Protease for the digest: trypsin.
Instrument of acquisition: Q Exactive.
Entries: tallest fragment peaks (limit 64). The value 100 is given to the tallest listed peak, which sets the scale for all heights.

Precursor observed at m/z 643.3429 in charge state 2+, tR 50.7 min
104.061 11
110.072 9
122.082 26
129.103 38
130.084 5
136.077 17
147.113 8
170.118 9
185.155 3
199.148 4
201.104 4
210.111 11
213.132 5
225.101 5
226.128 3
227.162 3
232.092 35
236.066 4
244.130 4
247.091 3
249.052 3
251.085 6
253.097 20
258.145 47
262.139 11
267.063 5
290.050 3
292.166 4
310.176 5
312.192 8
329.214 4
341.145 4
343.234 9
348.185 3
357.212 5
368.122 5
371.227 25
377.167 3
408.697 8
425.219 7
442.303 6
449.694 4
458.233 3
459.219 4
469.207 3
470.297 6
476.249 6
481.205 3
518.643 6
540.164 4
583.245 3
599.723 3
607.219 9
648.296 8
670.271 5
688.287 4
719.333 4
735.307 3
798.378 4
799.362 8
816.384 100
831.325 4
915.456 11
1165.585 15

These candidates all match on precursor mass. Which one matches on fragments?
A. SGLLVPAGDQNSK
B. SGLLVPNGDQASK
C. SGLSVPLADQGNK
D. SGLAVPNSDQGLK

The answer is A. Tally of matched b and y ions: 12 for A, 9 for B, 2 for C and 2 for D.

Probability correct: 99%
Fragment assignments: y1-H2O 129.103 | y1-NH3 130.084 | y1 147.113 | b3 258.145 | internal PAGD 341.145 | a4 343.234 | y3 348.185 | b4 371.227 | y8++ 408.697 | a5 442.303 | y9++ 458.233 | y4-NH3 459.219 | internal PAGDQ 469.207 | b5 470.297 | y4 476.249 | internal PAGDQN 583.245 | y6 648.296 | y7 719.333 | y8-H2O 798.378 | y8-NH3 799.362 | y8 816.384 | y9 915.456